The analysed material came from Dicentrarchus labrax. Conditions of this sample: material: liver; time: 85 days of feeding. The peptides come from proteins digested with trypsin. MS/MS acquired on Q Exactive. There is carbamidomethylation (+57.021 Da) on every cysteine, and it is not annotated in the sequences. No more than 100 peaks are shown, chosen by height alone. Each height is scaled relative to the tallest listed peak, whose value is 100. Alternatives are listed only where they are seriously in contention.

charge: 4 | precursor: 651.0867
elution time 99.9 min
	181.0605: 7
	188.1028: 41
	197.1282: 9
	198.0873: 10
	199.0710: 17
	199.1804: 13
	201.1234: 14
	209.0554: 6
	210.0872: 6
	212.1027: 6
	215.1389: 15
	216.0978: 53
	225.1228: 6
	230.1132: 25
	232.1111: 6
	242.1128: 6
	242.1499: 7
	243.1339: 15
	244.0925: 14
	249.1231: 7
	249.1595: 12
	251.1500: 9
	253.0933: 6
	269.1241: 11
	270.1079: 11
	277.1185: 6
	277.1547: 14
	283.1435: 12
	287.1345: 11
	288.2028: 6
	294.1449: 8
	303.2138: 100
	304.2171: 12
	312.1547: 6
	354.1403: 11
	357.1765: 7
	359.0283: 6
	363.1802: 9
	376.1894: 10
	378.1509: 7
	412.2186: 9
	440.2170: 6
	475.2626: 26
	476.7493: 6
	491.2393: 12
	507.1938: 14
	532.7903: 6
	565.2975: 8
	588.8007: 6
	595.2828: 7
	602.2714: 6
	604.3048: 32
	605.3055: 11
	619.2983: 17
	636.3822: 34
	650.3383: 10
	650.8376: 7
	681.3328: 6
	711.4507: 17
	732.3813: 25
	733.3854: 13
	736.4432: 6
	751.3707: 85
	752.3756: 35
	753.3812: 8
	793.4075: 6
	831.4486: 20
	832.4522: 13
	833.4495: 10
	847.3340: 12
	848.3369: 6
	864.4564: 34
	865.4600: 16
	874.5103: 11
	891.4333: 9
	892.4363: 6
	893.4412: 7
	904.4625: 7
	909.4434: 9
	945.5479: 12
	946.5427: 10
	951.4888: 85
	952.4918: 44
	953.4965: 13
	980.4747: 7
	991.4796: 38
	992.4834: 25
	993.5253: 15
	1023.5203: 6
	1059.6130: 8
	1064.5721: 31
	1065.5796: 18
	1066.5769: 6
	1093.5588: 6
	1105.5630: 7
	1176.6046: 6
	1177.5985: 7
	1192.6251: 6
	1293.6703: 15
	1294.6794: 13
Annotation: 303.2138 (y(2) +KR), 475.2626 (y(4) +GD), 604.3048 (y(5) +E), 751.3707 (y(6) +F), 376.1894 (y(6)++), 864.4564 (y(7) +I), 951.4888 (y(8) +S), 1064.5721 (y(9) +L), 532.7903 (y(9)++), 1192.6251 (y(10) +Q), 1293.6703 (y(11) +T), 993.5253 (y(17)++), 216.0978 (b(2) +NT), 287.1345 (b(3) +A), 294.1449 (y(5)-NH3++), 198.0873 (b(2)-H2O), 199.0710 (b(2)-NH3), 269.1241 (b(3)-H2O), 270.1079 (b(3)-NH3), 188.1028 (a(2)), 197.1282 (int(TL-H2O)), 201.1234 (int(SI)), 212.1027 (int(TQ-H2O)), 215.1389 (int(TL)), 230.1132 (int(TQ)), 242.1499 (int(QL)), 249.1231 (int(FE-CO)), 251.1500 (int(LH)), 277.1185 (int(FE)), 304.2171 (y(2) iso1), 605.3055 (y(5) iso1), 752.3756 (y(6) iso1), 753.3812 (y(6) iso2), 865.4600 (y(7) iso1), 952.4918 (y(8) iso1), 953.4965 (y(8) iso2), 1065.5796 (y(9) iso1), 1066.5769 (y(9) iso2), 1294.6794 (y(11) iso1)
Proposed peptide: NTALDTLHQNSITQLSIFEGDKR
Est. probability: 0.99
Precursor error: -0.7 ppm
Share of listed intensity explained: 58%
Cleavages seen: 12 of 22
Protein match: Actin-related protein 2/3 complex subunit (A0A8C4H854)
Position in protein: 301-323
Species: Dicentrarchus labrax